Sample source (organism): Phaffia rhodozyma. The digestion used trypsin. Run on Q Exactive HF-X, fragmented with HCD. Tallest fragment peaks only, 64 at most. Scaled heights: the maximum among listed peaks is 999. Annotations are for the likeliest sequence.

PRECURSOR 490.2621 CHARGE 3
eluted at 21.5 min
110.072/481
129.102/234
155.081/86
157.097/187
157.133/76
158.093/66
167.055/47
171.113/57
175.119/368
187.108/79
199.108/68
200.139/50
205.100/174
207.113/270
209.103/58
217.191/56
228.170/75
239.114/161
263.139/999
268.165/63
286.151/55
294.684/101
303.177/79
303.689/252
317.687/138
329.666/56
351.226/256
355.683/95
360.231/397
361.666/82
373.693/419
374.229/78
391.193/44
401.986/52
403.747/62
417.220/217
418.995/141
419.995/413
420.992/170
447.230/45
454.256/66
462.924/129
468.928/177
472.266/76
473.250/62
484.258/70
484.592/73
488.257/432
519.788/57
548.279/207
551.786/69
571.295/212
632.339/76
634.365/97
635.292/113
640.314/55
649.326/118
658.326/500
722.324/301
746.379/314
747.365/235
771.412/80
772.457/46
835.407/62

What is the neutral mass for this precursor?
Mass (neutral) 1467.764 Da, computed as (m/z − 1.00728) × 3.

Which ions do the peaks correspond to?
y1 +R = 175.12; y3 +AG = 303.18; y4 +N = 417.22; y5 +A = 488.26; y6 +M(ox) = 635.29; y7 +S = 722.32; y7 2+ = 361.67; y8 +L = 835.41; y11 2+ +PGL = 551.79; b2 +HT = 239.11; b6 = 634.37; b6 2+ = 317.69; b7 2+ +L = 374.23; y1-NH3 = 158.09; y3-NH3 = 286.15; y6-CH4SO = 571.30; y7-CH4SO = 658.33; y7-CH4SO 2+ = 329.67; y8-CH4SO = 771.41; y11-CH4SO 2+ = 519.79; b4-NH3 = 447.23; p-CH4SO 3+ = 468.93; p-H2O 3+ = 484.26; int(PGL) = 268.17; immonium H = 110.07; p-H2O 3+ 13C = 484.59

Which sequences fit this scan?
  HTKPGLLSM(ox)ANAGR: high, 99%

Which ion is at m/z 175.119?
At m/z 175.119 the ion is y1, which denotes the last residue (R), charge 1+.